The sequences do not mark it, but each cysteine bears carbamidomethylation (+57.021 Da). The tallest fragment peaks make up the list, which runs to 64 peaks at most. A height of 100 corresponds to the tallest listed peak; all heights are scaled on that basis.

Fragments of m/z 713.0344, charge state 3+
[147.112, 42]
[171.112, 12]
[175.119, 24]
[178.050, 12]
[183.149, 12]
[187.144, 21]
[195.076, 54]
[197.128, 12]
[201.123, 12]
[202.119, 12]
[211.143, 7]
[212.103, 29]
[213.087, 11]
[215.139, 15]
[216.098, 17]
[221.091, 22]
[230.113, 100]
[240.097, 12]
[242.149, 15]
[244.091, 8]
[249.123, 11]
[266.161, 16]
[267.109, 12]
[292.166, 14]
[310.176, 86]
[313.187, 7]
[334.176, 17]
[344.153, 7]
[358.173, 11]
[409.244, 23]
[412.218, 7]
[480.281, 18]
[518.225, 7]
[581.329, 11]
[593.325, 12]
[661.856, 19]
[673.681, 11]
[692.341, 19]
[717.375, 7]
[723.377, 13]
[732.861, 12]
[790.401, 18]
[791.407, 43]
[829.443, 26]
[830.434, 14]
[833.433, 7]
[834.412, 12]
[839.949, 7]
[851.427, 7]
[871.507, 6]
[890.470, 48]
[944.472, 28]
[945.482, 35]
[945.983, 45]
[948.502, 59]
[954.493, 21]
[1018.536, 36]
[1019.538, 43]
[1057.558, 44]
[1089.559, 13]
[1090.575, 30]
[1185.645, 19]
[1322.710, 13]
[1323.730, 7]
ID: TQQTNIEHKLDTFTAVYK
Certainty: 99%
Could also be: -
Formula: C95H149N25O31
Calculated mass: 2136.0851 Da
Error: -1.8 ppm
Share of listed intensity explained: 59%
Bonds covered: 14 of 17
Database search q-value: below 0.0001
Protein: 40S ribosomal protein S7 (DPMN_084510, A0A9D3YB52)
Residues: 160-177
Taxon: Dreissena polymorpha
Measured neutral mass: 2136.081 Da
Order not shown by the fragments: N5-E7, T12-F13
What each peak is: b2 at 230.113, y2 at 310.176, y15²⁺ at 890.470, y16-NH3²⁺ at 945.983, y9 at 1057.558, y1 at 147.112, y17²⁺ at 1018.536, y16-H2O²⁺ at 945.482, b2-H2O at 212.103, y8 at 944.472, y7 at 829.443, y3 at 409.244, y16²⁺ at 954.493, y10 at 1185.645, y11²⁺ at 661.856, y4 at 480.281, internal AVY at 334.176, internal TN at 216.098, internal HK at 266.161, y2-H2O at 292.166, y11 at 1322.710, a2 at 202.119, internal EH at 267.109, y10²⁺ at 593.325, internal AV at 171.112, y5 at 581.329, internal TF at 249.123, b3 at 358.173, b2-NH3 at 213.087, y12-H2O²⁺ at 717.375, y14²⁺ at 839.949

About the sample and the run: The biological source of the sample is Dreissena polymorpha. Digestion: trypsin. Acquisition was done on Q Exactive.